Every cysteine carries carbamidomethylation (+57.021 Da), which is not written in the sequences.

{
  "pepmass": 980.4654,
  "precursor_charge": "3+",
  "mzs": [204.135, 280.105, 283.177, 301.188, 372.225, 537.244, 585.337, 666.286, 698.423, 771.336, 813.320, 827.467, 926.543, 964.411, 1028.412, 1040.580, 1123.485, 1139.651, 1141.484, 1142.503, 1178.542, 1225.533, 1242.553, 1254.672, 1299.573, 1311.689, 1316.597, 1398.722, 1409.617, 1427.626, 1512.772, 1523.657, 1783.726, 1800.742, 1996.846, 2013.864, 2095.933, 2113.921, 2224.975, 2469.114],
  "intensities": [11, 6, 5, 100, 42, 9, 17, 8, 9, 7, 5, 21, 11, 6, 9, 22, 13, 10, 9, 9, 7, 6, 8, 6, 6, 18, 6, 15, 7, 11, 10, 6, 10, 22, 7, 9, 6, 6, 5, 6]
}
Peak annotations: 204.135 = y_2+ | 301.188 = y_3+ | 372.225 = y_4+ | 585.337 = y_6+ | 698.423 = y_7+ | 827.467 = y_8+ | 926.543 = y_9+ | 1040.580 = y_10+ | 1139.651 = y_11+ | 1254.672 = y_12+ | 1311.689 = y_13+ | 1398.722 = y_14+ | 1512.772 = y_15+ | 280.105 = b_2+ | 537.244 = b_4+ | 666.286 = b_5+ | 813.320 = b_6+ | 1028.412 = b_8+ | 1141.484 = b_9+ | 1242.553 = b_10+ | 1299.573 = b_11+ | 1427.626 = b_12+ | 771.336 = b_13++ | 1800.742 = b_16+ | 2013.864 = b_18+ | 2469.114 = b_22+ | 283.177 = y_3-H2O+ | 964.411 = b_8-CH4SO+ | 1123.485 = b_9-H2O+ | 1178.542 = b_10-CH4SO+ | 1225.533 = b_10-NH3+ | 1409.617 = b_12-H2O+ | 1523.657 = b_13-H2O+ | 1783.726 = b_16-NH3+ | 1996.846 = b_18-NH3+ | 2224.975 = b_20-NH3+
Assignment: [Formyl]-NHKEEM[Oxidation]SQLTGQNSGDVNVEINVAPGK, probability 0.90
Elemental formula: C120H195N37O47S
Calculated monoisotopic mass: 2938.3727 Da
Precursor error: +0.6 ppm
Share of listed intensity explained: 95%
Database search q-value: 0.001
From protein: Keratin, type I cytoskeletal 9 (KRT9, P35527)
Protein positions: 291-317
Order taken from the database: N1-H2, K3-E4, S7-Q8, G26-K27

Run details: The sample analysed here came from Sordaria macrospora. Sample conditions: material: mycelium; medium: Sordaria Westergaard's medium with 50 nM biotin and 40 mg/L arginine; time: 4 days growth; treatment: biotin boost 10 µM, 30 min; extract: biotin affinity purification (Strep-Tactin). The digest was prepared with trypsin. Spectra were acquired on Q Exactive HF. Fragment m/z values are singly charged equivalents where a charge could be assigned, and as recorded otherwise.